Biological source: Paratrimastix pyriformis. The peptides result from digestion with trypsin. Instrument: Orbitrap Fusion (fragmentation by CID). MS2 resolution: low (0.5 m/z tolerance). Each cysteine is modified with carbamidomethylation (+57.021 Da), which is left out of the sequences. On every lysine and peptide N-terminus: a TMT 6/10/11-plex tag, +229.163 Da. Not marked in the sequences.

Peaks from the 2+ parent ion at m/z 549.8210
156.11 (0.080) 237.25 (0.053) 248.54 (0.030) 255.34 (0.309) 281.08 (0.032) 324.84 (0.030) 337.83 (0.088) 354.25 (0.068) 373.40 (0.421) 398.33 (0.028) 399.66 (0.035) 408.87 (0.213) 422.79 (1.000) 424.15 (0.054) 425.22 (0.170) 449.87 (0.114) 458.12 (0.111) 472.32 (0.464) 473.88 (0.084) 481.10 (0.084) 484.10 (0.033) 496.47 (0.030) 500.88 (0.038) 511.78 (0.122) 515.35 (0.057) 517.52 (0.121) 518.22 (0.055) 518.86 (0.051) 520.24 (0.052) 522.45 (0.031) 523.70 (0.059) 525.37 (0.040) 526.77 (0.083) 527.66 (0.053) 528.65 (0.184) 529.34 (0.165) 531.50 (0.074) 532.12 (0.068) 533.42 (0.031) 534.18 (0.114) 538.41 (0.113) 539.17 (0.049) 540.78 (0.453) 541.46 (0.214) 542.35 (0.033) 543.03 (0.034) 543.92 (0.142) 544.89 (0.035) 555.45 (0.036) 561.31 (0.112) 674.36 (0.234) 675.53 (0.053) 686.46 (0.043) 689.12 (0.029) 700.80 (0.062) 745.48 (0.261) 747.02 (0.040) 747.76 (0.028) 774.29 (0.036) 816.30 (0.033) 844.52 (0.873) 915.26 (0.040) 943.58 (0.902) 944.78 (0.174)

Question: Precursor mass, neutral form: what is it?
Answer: Neutral mass = 2 × (m/z − 1.00728) = 1097.627 Da.

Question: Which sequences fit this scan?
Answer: GHHLAVVH
Probability correct: 99%

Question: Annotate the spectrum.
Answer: y1 at 156.11, y2 at 255.34, y3 at 354.25, y4 at 425.22, y5 at 538.41, b2 at 424.15, b3 at 561.31, b4 at 674.36, b4^2+ at 337.83, b5 at 745.48, b5^2+ at 373.40, b6 at 844.52, b6^2+ at 422.79, b7 at 943.58, b7^2+ at 472.32, y2-H2O at 237.25, a3 at 533.42, parent-H2O^2+ at 540.78, b7 iso1 at 944.78

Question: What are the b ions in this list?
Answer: b2, b3, b4, b5, b6 and b7.